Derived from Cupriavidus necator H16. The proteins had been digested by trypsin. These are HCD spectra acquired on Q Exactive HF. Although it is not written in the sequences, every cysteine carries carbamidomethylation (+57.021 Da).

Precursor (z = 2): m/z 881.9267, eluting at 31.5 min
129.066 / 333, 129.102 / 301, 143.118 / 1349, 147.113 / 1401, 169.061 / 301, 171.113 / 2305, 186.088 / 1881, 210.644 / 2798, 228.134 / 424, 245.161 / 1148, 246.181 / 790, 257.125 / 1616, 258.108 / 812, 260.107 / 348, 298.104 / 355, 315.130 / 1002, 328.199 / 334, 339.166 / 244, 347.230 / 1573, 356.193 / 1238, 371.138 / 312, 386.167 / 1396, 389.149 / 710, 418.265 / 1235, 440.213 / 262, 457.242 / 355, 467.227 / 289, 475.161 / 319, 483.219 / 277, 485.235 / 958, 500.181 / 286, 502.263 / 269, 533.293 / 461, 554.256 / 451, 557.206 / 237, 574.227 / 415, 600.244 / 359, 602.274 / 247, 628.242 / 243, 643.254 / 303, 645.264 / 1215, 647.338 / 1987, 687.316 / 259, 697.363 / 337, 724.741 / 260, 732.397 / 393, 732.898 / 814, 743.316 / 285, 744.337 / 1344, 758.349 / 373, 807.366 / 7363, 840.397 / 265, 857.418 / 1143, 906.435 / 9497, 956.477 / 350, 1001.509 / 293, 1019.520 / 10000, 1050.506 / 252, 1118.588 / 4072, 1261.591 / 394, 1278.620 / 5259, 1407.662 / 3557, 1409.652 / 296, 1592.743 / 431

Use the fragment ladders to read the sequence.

The precursor sits at m/z 881.9267 with charge 2+, so the neutral mass is 1761.839 Da.

Start at 19.018 (water plus a proton) and follow the y series from the C-terminus:
y1 147.113: +128.095 = K
y2 246.181: +99.068 = V
y3 347.230: +101.049 = T
y4 418.265: +71.035 = A
y5 533.293: +115.028 = D
y6 647.338: +114.045 = N
y7 807.366: +160.028 = C(+57.02)
y8 906.435: +99.069 = V
y9 1019.520: +113.085 = L/I
y10 1118.588: +99.068 = V
y11 1278.620: +160.032 = C(+57.02)
y12 1407.662: +129.042 = E
y14 1592.743: +185.081 = perhaps A + N, or G + Q (order unknown)
From the last y ion to the intact peptide (MH+): 170.10 = perhaps A + V, or G + L/I (order unknown)

The b-ion series, read from the N-terminus, with a start of 1.007 (one proton):
b2 171.113: +170.106 = perhaps A + V, or G + L/I (order unknown)
b3 228.134: +57.021 = G
b4 356.193: +128.059 = Q
b5 485.235: +129.042 = E
b6 645.264: +160.029 = C(+57.02)
b7 744.337: +99.073 = V
b8 857.418: +113.081 = L/I

These steps get as far as [170.106]GQECVLVCNDATVK, leaving the gaps open. I and L are not distinguished.

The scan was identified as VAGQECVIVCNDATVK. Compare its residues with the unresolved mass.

Gap 170.106 -> VA (170.106)
The peptide's calculated mass is 1761.839 Da.

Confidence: firm
Fragment annotation: 1019.52 (y9); 906.44 (y8); 807.37 (y7); 1278.62 (y11); 1118.59 (y10); 1407.66 (y12); 171.11 (b2); 647.34 (y6); 186.09 (internal GQ); 257.13 (internal AGQ); 347.23 (y3); 147.11 (y1); 386.17 (internal AGQE); 143.12 (a2); 744.34 (b7); 356.19 (b4); 418.27 (y4); 645.26 (b6); 857.42 (b8); 315.13 (internal GQE); 485.24 (b5); 258.11 (internal QE); 246.18 (y2); 389.15 (internal ECV); 533.29 (y5); 1592.74 (y14); 228.13 (b3); 1261.59 (y11-NH3); 457.24 (a5); 260.11 (internal CV); 328.20 (a4); 129.07 (internal AG); 475.16 (internal GQEC); 371.14 (internal ECV-H2O); 129.10 (y1-H2O); 1001.51 (y9-H2O); 467.23 (b5-H2O); 840.40 (b8-NH3); 339.17 (b4-NH3); 628.24 (b6-NH3)